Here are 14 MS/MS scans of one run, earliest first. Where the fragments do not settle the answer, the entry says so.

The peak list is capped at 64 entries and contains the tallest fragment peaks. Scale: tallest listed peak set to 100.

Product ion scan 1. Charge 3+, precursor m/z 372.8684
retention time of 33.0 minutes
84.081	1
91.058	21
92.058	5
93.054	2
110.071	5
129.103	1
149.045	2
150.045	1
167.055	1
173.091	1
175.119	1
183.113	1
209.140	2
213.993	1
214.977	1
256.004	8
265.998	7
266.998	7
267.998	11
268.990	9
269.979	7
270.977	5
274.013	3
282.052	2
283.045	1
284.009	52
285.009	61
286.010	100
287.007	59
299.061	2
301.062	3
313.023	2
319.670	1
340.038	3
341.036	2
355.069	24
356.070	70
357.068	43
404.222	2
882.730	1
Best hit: HVLEPHQTR (highly likely)
Precursor error: -0.2 ppm | Intensity explained: 2% | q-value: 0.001 | Organism: Streptococcus pneumoniae | Measured neutral mass: 1115.583 Da
Ion assignments:
84.081	1 <unassigned>
91.058	21 <unassigned>
92.058	5 <unassigned>
93.054	2 <unassigned>
110.071	5 <imm(H)>
129.103	1 <unassigned>
149.045	2 <unassigned>
150.045	1 <unassigned>
167.055	1 <unassigned>
173.091	1 <unassigned>
175.119	1 <y_1>
183.113	1 <unassigned>
209.140	2 <a_2>
213.993	1 <unassigned>
214.977	1 <unassigned>
256.004	8 <unassigned>
265.998	7 <unassigned>
266.998	7 <unassigned>
267.998	11 <unassigned>
268.990	9 <unassigned>
269.979	7 <unassigned>
270.977	5 <unassigned>
274.013	3 <unassigned>
282.052	2 <unassigned>
283.045	1 <unassigned>
284.009	52 <unassigned>
285.009	61 <unassigned>
286.010	100 <unassigned>
287.007	59 <unassigned>
299.061	2 <unassigned>
301.062	3 <unassigned>
313.023	2 <unassigned>
319.670	1 <y_5(2+)>
340.038	3 <unassigned>
341.036	2 <unassigned>
355.069	24 <unassigned>
356.070	70 <unassigned>
357.068	43 <unassigned>
404.222	2 <y_3>
882.730	1 <unassigned>

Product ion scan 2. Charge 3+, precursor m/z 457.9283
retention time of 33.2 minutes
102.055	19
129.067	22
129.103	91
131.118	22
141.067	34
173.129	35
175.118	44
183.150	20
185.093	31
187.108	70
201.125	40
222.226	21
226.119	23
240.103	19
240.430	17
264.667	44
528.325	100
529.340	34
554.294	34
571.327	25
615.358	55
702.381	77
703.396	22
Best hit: KVQTNVSSPQKR (highly likely)
Precursor error: +0.0 ppm | Intensity explained: 56% | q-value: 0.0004 | Organism: Streptococcus pneumoniae | Measured neutral mass: 1370.763 Da
Ion assignments:
102.055	19 <unassigned>
129.067	22 <unassigned>
129.103	91 <unassigned>
131.118	22 <unassigned>
141.067	34 <unassigned>
173.129	35 <unassigned>
175.118	44 <y_1>
183.150	20 <unassigned>
185.093	31 <internal SP>
187.108	70 <internal VS>
201.125	40 <unassigned>
222.226	21 <unassigned>
226.119	23 <internal PQ>
240.103	19 <unassigned>
240.430	17 <unassigned>
264.667	44 <y_4(2+)>
528.325	100 <y_4>
529.340	34 <unassigned>
554.294	34 <b_5-17>
571.327	25 <b_5>
615.358	55 <y_5>
702.381	77 <y_6>
703.396	22 <unassigned>

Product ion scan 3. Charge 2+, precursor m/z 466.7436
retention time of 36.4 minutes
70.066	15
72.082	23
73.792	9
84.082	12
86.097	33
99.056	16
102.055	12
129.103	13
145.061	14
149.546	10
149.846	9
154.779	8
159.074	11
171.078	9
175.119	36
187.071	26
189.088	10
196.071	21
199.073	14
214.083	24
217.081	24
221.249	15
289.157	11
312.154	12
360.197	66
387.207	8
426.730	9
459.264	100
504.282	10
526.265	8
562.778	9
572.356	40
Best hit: GSSEIVANR (almost certain)
Precursor error: +0.4 ppm | Intensity explained: 62% | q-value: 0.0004 | Organism: Streptococcus pneumoniae | Measured neutral mass: 931.473 Da
Ion assignments:
70.066	15 <unassigned>
72.082	23 <imm(V)>
73.792	9 <unassigned>
84.082	12 <unassigned>
86.097	33 <imm(L/I)>
99.056	16 <unassigned>
102.055	12 <imm(E)>
129.103	13 <unassigned>
145.061	14 <b_2>
149.546	10 <unassigned>
149.846	9 <unassigned>
154.779	8 <unassigned>
159.074	11 <unassigned>
171.078	9 <unassigned>
175.119	36 <y_1>
187.071	26 <unassigned>
189.088	10 <internal SE-28>
196.071	21 <unassigned>
199.073	14 <unassigned>
214.083	24 <b_3-18>
217.081	24 <internal SE>
221.249	15 <unassigned>
289.157	11 <y_2>
312.154	12 <unassigned>
360.197	66 <y_3>
387.207	8 <unassigned>
426.730	9 <unassigned>
459.264	100 <y_4>
504.282	10 <unassigned>
526.265	8 <unassigned>
562.778	9 <unassigned>
572.356	40 <y_5>

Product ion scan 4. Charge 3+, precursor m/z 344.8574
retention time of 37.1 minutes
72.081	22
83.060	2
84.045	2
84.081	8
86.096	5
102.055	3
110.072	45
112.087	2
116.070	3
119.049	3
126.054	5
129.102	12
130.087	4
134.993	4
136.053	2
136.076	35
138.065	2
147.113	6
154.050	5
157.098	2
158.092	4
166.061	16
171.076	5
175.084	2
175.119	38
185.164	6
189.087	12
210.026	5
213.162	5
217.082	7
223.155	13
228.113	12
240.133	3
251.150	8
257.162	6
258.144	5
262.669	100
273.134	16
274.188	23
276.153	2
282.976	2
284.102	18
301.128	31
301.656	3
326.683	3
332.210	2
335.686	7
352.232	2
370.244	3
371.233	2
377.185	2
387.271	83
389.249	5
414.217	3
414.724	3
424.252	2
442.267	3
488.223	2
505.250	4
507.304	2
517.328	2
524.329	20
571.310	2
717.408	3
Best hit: VSEAEKLEK (more likely than not)
Measured neutral mass: 1031.550 Da
Ion assignments:
72.081	22 <imm(V)>
83.060	2 <unassigned>
84.045	2 <imm(E-18)>
84.081	8 <imm(K-17)>
86.096	5 <imm(L/I)>
102.055	3 <imm(E)>
110.072	45 <unassigned>
112.087	2 <unassigned>
116.070	3 <unassigned>
119.049	3 <unassigned>
126.054	5 <unassigned>
129.102	12 <y_1-18>
130.087	4 <y_1-17>
134.993	4 <unassigned>
136.053	2 <unassigned>
136.076	35 <unassigned>
138.065	2 <unassigned>
147.113	6 <y_1>
154.050	5 <unassigned>
157.098	2 <unassigned>
158.092	4 <unassigned>
166.061	16 <unassigned>
171.076	5 <unassigned>
175.084	2 <unassigned>
175.119	38 <unassigned>
185.164	6 <unassigned>
189.087	12 <unassigned>
210.026	5 <unassigned>
213.162	5 <unassigned>
217.082	7 <unassigned>
223.155	13 <unassigned>
228.113	12 <unassigned>
240.133	3 <unassigned>
251.150	8 <unassigned>
257.162	6 <unassigned>
258.144	5 <y_2-18>
262.669	100 <unassigned>
273.134	16 <unassigned>
274.188	23 <unassigned>
276.153	2 <y_2>
282.976	2 <unassigned>
284.102	18 <unassigned>
301.128	31 <unassigned>
301.656	3 <unassigned>
326.683	3 <unassigned>
332.210	2 <unassigned>
335.686	7 <unassigned>
352.232	2 <unassigned>
370.244	3 <unassigned>
371.233	2 <y_3-18>
377.185	2 <unassigned>
387.271	83 <unassigned>
389.249	5 <unassigned>
414.217	3 <unassigned>
414.724	3 <y_7-18(2+)>
424.252	2 <unassigned>
442.267	3 <unassigned>
488.223	2 <unassigned>
505.250	4 <unassigned>
507.304	2 <unassigned>
517.328	2 <y_4>
524.329	20 <unassigned>
571.310	2 <unassigned>
717.408	3 <y_6>

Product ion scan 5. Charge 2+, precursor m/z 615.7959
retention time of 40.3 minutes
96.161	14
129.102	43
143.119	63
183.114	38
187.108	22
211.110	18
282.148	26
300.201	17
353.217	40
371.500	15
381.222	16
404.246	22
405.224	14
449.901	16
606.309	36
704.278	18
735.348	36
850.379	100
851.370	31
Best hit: [Gln->pyro-Glu]-QVAVDESDKEK (almost certain)
Precursor error: -0.3 ppm | Intensity explained: 54% | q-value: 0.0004 | Organism: Streptococcus pneumoniae | Measured neutral mass: 1229.577 Da
Ion assignments:
96.161	14 <unassigned>
129.102	43 <y_1-18>
143.119	63 <unassigned>
183.114	38 <a_2>
187.108	22 <unassigned>
211.110	18 <b_2>
282.148	26 <b_3>
300.201	17 <unassigned>
353.217	40 <unassigned>
371.500	15 <unassigned>
381.222	16 <unassigned>
404.246	22 <y_3>
405.224	14 <unassigned>
449.901	16 <unassigned>
606.309	36 <y_5>
704.278	18 <unassigned>
735.348	36 <y_6>
850.379	100 <y_7>
851.370	31 <unassigned>

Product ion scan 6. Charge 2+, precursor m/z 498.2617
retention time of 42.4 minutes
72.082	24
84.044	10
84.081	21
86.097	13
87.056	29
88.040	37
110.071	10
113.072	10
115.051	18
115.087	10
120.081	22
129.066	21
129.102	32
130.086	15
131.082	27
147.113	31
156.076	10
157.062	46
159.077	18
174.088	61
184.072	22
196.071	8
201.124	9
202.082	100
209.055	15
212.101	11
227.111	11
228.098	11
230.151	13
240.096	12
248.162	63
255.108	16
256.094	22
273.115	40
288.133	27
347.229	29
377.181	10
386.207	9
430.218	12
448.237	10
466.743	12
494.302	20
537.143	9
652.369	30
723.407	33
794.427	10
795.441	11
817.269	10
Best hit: NSAAGTFVTK (almost certain)
Precursor error: +0.5 ppm | Intensity explained: 68% | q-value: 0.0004 | Organism: Streptococcus pneumoniae | Measured neutral mass: 994.509 Da
Ion assignments:
72.082	24 <imm(V)>
84.044	10 <unassigned>
84.081	21 <imm(K-17)>
86.097	13 <unassigned>
87.056	29 <a_1>
88.040	37 <unassigned>
110.071	10 <unassigned>
113.072	10 <unassigned>
115.051	18 <unassigned>
115.087	10 <unassigned>
120.081	22 <imm(F)>
129.066	21 <internal AG>
129.102	32 <y_1-18>
130.086	15 <y_1-17>
131.082	27 <internal SA-28>
147.113	31 <y_1>
156.076	10 <unassigned>
157.062	46 <unassigned>
159.077	18 <internal SA>
174.088	61 <a_2>
184.072	22 <b_2-18>
196.071	8 <unassigned>
201.124	9 <internal VT>
202.082	100 <b_2>
209.055	15 <unassigned>
212.101	11 <unassigned>
227.111	11 <unassigned>
228.098	11 <unassigned>
230.151	13 <y_2-18>
240.096	12 <unassigned>
248.162	63 <y_2>
255.108	16 <b_3-18>
256.094	22 <b_3-17>
273.115	40 <b_3>
288.133	27 <unassigned>
347.229	29 <y_3>
377.181	10 <internal AGTF>
386.207	9 <unassigned>
430.218	12 <unassigned>
448.237	10 <unassigned>
466.743	12 <unassigned>
494.302	20 <y_4>
537.143	9 <unassigned>
652.369	30 <y_6>
723.407	33 <y_7>
794.427	10 <y_8>
795.441	11 <unassigned>
817.269	10 <unassigned>

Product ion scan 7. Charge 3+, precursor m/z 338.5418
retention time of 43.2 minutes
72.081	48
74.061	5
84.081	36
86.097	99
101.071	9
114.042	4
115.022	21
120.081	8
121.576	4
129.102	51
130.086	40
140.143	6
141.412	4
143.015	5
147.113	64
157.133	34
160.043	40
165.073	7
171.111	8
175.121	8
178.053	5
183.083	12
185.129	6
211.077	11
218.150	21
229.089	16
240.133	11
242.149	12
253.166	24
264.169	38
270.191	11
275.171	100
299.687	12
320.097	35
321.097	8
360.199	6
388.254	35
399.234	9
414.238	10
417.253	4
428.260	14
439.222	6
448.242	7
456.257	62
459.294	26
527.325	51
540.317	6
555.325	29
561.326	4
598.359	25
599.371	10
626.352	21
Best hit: LREGVAIGAK (almost certain)
Precursor error: +0.6 ppm | Intensity explained: 70% | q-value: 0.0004 | Organism: Streptococcus pneumoniae | Measured neutral mass: 1012.604 Da
Ion assignments:
72.081	48 <imm(V)>
74.061	5 <y_1(2+)>
84.081	36 <imm(K-17)>
86.097	99 <imm(L/I)>
101.071	9 <unassigned>
114.042	4 <unassigned>
115.022	21 <unassigned>
120.081	8 <unassigned>
121.576	4 <unassigned>
129.102	51 <y_1-18>
130.086	40 <y_1-17>
140.143	6 <unassigned>
141.412	4 <unassigned>
143.015	5 <unassigned>
147.113	64 <y_1>
157.133	34 <internal AI-28>
160.043	40 <unassigned>
165.073	7 <unassigned>
171.111	8 <internal VA>
175.121	8 <unassigned>
178.053	5 <unassigned>
183.083	12 <unassigned>
185.129	6 <internal AI>
211.077	11 <unassigned>
218.150	21 <y_2>
229.089	16 <unassigned>
240.133	11 <unassigned>
242.149	12 <internal AIG>
253.166	24 <b_2-17>
264.169	38 <unassigned>
270.191	11 <b_2>
275.171	100 <y_3>
299.687	12 <y_7-17(2+)>
320.097	35 <unassigned>
321.097	8 <unassigned>
360.199	6 <unassigned>
388.254	35 <y_4>
399.234	9 <b_3>
414.238	10 <unassigned>
417.253	4 <unassigned>
428.260	14 <a_4>
439.222	6 <b_4-17>
448.242	7 <unassigned>
456.257	62 <b_4>
459.294	26 <y_5>
527.325	51 <unassigned>
540.317	6 <unassigned>
555.325	29 <b_5>
561.326	4 <unassigned>
598.359	25 <y_7-17>
599.371	10 <unassigned>
626.352	21 <b_6>

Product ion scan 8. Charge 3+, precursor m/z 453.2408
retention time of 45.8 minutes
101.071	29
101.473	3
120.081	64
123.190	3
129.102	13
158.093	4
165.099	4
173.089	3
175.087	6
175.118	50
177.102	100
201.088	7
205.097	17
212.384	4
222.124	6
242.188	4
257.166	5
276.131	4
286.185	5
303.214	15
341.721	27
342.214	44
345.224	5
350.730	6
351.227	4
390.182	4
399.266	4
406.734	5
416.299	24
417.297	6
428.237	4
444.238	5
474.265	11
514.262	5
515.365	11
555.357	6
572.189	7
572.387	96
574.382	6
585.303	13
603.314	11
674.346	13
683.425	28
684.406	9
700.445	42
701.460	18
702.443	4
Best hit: KQAADAVAEEAVR (almost certain)
Precursor error: +0.6 ppm | Intensity explained: 28% | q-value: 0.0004 | Organism: Streptococcus pneumoniae | Measured neutral mass: 1356.701 Da
Ion assignments:
101.071	29 <imm(Q)>
101.473	3 <unassigned>
120.081	64 <b_2-18(2+)>
123.190	3 <unassigned>
129.102	13 <unassigned>
158.093	4 <y_1-17>
165.099	4 <unassigned>
173.089	3 <unassigned>
175.087	6 <unassigned>
175.118	50 <y_1>
177.102	100 <unassigned>
201.088	7 <unassigned>
205.097	17 <unassigned>
212.384	4 <unassigned>
222.124	6 <unassigned>
242.188	4 <unassigned>
257.166	5 <b_2>
276.131	4 <unassigned>
286.185	5 <unassigned>
303.214	15 <unassigned>
341.721	27 <unassigned>
342.214	44 <unassigned>
345.224	5 <y_3>
350.730	6 <unassigned>
351.227	4 <unassigned>
390.182	4 <unassigned>
399.266	4 <unassigned>
406.734	5 <unassigned>
416.299	24 <unassigned>
417.297	6 <unassigned>
428.237	4 <unassigned>
444.238	5 <unassigned>
474.265	11 <y_4>
514.262	5 <b_5>
515.365	11 <unassigned>
555.357	6 <unassigned>
572.189	7 <unassigned>
572.387	96 <unassigned>
574.382	6 <unassigned>
585.303	13 <b_6>
603.314	11 <y_5>
674.346	13 <y_6>
683.425	28 <unassigned>
684.406	9 <unassigned>
700.445	42 <unassigned>
701.460	18 <unassigned>
702.443	4 <unassigned>
Further peaks fit a co-eluting peptide: GFQGVIKR, 2+, precursor 452.77. Ions: b_2 205.097, y_2 303.214, y_3 416.299, y_4 515.365, y_5 572.387, y_6 700.445

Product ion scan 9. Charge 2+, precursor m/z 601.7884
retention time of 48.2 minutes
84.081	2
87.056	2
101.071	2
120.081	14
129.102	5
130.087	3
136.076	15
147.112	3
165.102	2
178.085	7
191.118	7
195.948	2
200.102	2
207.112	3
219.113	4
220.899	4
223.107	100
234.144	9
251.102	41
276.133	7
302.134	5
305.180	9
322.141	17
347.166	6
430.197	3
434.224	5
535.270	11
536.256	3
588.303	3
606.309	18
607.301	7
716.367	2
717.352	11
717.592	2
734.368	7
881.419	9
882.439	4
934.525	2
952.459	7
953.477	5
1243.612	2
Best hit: SYAFQATEASK (almost certain)
Precursor error: +0.6 ppm | Intensity explained: 79% | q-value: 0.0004 | Organism: Streptococcus pneumoniae | Measured neutral mass: 1201.562 Da
Ion assignments:
84.081	2 <imm(K-17)>
87.056	2 <unassigned>
101.071	2 <imm(Q)>
120.081	14 <imm(F)>
129.102	5 <y_1-18>
130.087	3 <y_1-17>
136.076	15 <imm(Y)>
147.112	3 <y_1>
165.102	2 <unassigned>
178.085	7 <unassigned>
191.118	7 <internal AF-28>
195.948	2 <unassigned>
200.102	2 <internal QA>
207.112	3 <unassigned>
219.113	4 <internal AF>
220.899	4 <unassigned>
223.107	100 <a_2>
234.144	9 <y_2>
251.102	41 <b_2>
276.133	7 <internal FQ>
302.134	5 <internal ATE>
305.180	9 <y_3>
322.141	17 <b_3>
347.166	6 <unassigned>
430.197	3 <unassigned>
434.224	5 <y_4>
535.270	11 <y_5>
536.256	3 <unassigned>
588.303	3 <y_6-18>
606.309	18 <y_6>
607.301	7 <unassigned>
716.367	2 <unassigned>
717.352	11 <unassigned>
717.592	2 <unassigned>
734.368	7 <y_7>
881.419	9 <unassigned>
882.439	4 <unassigned>
934.525	2 <unassigned>
952.459	7 <y_9>
953.477	5 <unassigned>
1243.612	2 <unassigned>

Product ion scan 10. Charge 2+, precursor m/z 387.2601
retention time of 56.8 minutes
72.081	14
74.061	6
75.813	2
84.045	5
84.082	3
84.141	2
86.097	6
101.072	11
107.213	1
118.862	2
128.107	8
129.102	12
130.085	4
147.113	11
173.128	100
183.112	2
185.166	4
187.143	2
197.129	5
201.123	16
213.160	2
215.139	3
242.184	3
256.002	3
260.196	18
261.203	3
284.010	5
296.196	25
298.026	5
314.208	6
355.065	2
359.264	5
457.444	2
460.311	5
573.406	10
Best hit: TVLTVLK (highly likely)
Precursor error: -0.2 ppm | Intensity explained: 84% | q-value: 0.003 | Organism: Streptococcus pneumoniae | Measured neutral mass: 772.506 Da
Ion assignments:
72.081	14 <imm(V)>
74.061	6 <a_1>
75.813	2 <unassigned>
84.045	5 <unassigned>
84.082	3 <imm(K-17)>
84.141	2 <unassigned>
86.097	6 <imm(L/I)>
101.072	11 <unassigned>
107.213	1 <unassigned>
118.862	2 <unassigned>
128.107	8 <unassigned>
129.102	12 <y_1-18>
130.085	4 <y_1-17>
147.113	11 <y_1>
173.128	100 <a_2>
183.112	2 <b_2-18>
185.166	4 <internal VL-28>
187.143	2 <internal LT-28>
197.129	5 <internal LT-18>
201.123	16 <b_2>
213.160	2 <internal VL>
215.139	3 <internal LT>
242.184	3 <y_2-18>
256.002	3 <unassigned>
260.196	18 <y_2>
261.203	3 <unassigned>
284.010	5 <unassigned>
296.196	25 <b_3-18>
298.026	5 <unassigned>
314.208	6 <b_3>
355.065	2 <unassigned>
359.264	5 <y_3>
457.444	2 <unassigned>
460.311	5 <y_4>
573.406	10 <y_5>

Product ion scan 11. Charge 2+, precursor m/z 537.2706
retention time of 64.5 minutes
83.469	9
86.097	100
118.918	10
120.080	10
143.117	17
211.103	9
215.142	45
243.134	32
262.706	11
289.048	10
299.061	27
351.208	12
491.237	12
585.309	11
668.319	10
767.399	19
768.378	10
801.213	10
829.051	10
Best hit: IEVM[Oxidation]SFGFK (highly likely)
Precursor error: +0.3 ppm | Intensity explained: 56% | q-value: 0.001 | Organism: Streptococcus pneumoniae | Measured neutral mass: 1072.527 Da
Ion assignments:
83.469	9 <unassigned>
86.097	100 <imm(L/I)>
118.918	10 <unassigned>
120.080	10 <imm(F)>
143.117	17 <unassigned>
211.103	9 <unassigned>
215.142	45 <a_2>
243.134	32 <b_2>
262.706	11 <unassigned>
289.048	10 <unassigned>
299.061	27 <unassigned>
351.208	12 <y_3>
491.237	12 <unassigned>
585.309	11 <y_5>
668.319	10 <unassigned>
767.399	19 <unassigned>
768.378	10 <unassigned>
801.213	10 <unassigned>
829.051	10 <unassigned>

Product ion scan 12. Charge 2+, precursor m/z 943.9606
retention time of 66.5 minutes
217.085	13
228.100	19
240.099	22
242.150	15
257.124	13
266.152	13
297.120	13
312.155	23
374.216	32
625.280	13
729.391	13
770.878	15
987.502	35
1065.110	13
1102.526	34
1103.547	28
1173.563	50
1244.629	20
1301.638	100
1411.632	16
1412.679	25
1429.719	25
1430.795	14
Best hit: ESIQQGAADEEELIAGAR (highly likely)
Precursor error: +2.6 ppm | Intensity explained: 71% | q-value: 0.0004 | Organism: Streptococcus pneumoniae | Measured neutral mass: 1885.907 Da
Ion assignments:
217.085	13 <b_2>
228.100	19 <unassigned>
240.099	22 <unassigned>
242.150	15 <internal IQ>
257.124	13 <internal QQ>
266.152	13 <unassigned>
297.120	13 <unassigned>
312.155	23 <b_3-18>
374.216	32 <y_4>
625.280	13 <unassigned>
729.391	13 <unassigned>
770.878	15 <y_15-17(2+)>
987.502	35 <y_9>
1065.110	13 <unassigned>
1102.526	34 <y_10>
1103.547	28 <unassigned>
1173.563	50 <y_11>
1244.629	20 <y_12>
1301.638	100 <y_13>
1411.632	16 <unassigned>
1412.679	25 <y_14-17>
1429.719	25 <y_14>
1430.795	14 <unassigned>

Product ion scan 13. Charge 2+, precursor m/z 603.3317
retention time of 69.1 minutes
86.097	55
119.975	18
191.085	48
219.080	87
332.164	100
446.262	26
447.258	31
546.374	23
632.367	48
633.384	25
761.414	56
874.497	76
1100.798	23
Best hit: M[Oxidation]AILESVLASR (highly likely)
Precursor error: +0.2 ppm | Intensity explained: 76% | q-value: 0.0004 | Organism: Streptococcus pneumoniae | Measured neutral mass: 1204.649 Da
Ion assignments:
86.097	55 <imm(L/I)>
119.975	18 <unassigned>
191.085	48 <a_2>
219.080	87 <b_2>
332.164	100 <b_3>
446.262	26 <unassigned>
447.258	31 <unassigned>
546.374	23 <unassigned>
632.367	48 <y_6>
633.384	25 <unassigned>
761.414	56 <y_7>
874.497	76 <y_8>
1100.798	23 <unassigned>

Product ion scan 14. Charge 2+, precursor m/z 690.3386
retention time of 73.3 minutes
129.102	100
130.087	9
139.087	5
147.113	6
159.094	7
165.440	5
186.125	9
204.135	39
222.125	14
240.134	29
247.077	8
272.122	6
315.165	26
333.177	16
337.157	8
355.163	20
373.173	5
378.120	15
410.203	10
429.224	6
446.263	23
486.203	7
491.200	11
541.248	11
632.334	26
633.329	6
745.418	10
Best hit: EKDMMLWLEGK (almost certain)
Precursor error: +0.1 ppm | Intensity explained: 80% | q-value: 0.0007 | Measured neutral mass: 1378.663 Da
Ion assignments:
129.102	100 <y_1-18>
130.087	9 <y_1-17>
139.087	5 <unassigned>
147.113	6 <y_1>
159.094	7 <imm(W)>
165.440	5 <unassigned>
186.125	9 <y_2-18>
204.135	39 <y_2>
222.125	14 <unassigned>
240.134	29 <b_2-18>
247.077	8 <internal DM>
272.122	6 <unassigned>
315.165	26 <y_3-18>
333.177	16 <y_3>
337.157	8 <unassigned>
355.163	20 <b_3-18>
373.173	5 <b_3>
378.120	15 <unassigned>
410.203	10 <unassigned>
429.224	6 <unassigned>
446.263	23 <y_4>
486.203	7 <b_4-18>
491.200	11 <internal DMML>
541.248	11 <unassigned>
632.334	26 <y_5>
633.329	6 <unassigned>
745.418	10 <y_6>

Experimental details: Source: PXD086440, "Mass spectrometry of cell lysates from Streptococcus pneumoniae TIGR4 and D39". The study covers Streptococcus pneumoniae TIGR4 and Streptococcus pneumoniae D39. Cell lysates of Streptococcus pneumoniae strains TIGR4, a TIGR4 prp deletion mutant and D39 were fractionated by size-exclusion chromatography to identify an unknown protease. Protein bands from SDS-PAGE of the collected fractions were excised and identified by LC-MS/MS. The enzyme used for digestion was trypsin. Spectra were recorded on Q Exactive HF using HCD fragmentation.